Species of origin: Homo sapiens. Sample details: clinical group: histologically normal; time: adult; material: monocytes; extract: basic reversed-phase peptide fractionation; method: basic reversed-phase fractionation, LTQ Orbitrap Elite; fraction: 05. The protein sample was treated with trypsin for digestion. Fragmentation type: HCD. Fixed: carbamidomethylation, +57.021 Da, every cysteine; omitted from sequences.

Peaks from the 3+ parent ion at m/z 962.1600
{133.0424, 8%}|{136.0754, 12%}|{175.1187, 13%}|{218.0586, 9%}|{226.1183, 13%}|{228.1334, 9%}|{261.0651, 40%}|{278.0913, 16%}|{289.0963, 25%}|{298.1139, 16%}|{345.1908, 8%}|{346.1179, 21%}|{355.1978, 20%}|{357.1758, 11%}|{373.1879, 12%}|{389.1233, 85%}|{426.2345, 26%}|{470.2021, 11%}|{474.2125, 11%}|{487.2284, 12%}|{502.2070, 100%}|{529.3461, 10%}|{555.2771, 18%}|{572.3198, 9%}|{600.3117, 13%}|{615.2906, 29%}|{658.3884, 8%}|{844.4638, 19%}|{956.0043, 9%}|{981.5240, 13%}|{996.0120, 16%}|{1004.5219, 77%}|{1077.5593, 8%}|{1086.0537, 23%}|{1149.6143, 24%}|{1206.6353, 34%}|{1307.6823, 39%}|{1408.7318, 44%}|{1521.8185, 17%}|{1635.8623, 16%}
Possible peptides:
* (carb)-GCQLLVYPGAFNLTTGPAHWELLQR	0.99
Theoretical neutral mass: 2883.4490 Da
Error: +3.2 ppm
From protein: Omega-amidase NIT2 (NIT2, Q9NQR4)
Residues: 169-193
Organism: Homo sapiens
Order taken from the database: G1-C2, G9-F11, P17-A18, L22-Q24
Marked peaks:
{133.0424, 8%} (immonium C(cam))|{136.0754, 12%} (immonium Y)|{175.1187, 13%} (y1)|{218.0586, 9%} (unknown)|{226.1183, 13%} (internal-PGA)|{228.1334, 9%} (internal-NL)|{261.0651, 40%} (b2)|{278.0913, 16%} (unknown)|{289.0963, 25%} (internal-CQ)|{298.1139, 16%} (unknown)|{345.1908, 8%} (unknown)|{346.1179, 21%} (unknown)|{355.1978, 20%} (unknown)|{357.1758, 11%} (internal-TTGP)|{373.1879, 12%} (internal-PGAF)|{389.1233, 85%} (b3)|{426.2345, 26%} (unknown)|{470.2021, 11%} (unknown)|{474.2125, 11%} (a4)|{487.2284, 12%} (internal-PGAFN)|{502.2070, 100%} (b4)|{529.3461, 10%} (y4)|{555.2771, 18%} (unknown)|{572.3198, 9%} (unknown)|{600.3117, 13%} (internal-PGAFNL)|{615.2906, 29%} (b5)|{658.3884, 8%} (y5)|{844.4638, 19%} (y6)|{956.0043, 9%} (y17 2+)|{981.5240, 13%} (y7)|{996.0120, 16%} (y18-NH3 2+)|{1004.5219, 77%} (y18 2+)|{1077.5593, 8%} (unknown)|{1086.0537, 23%} (y19 2+)|{1149.6143, 24%} (y9)|{1206.6353, 34%} (y10)|{1307.6823, 39%} (y11)|{1408.7318, 44%} (y12)|{1521.8185, 17%} (y13)|{1635.8623, 16%} (y14)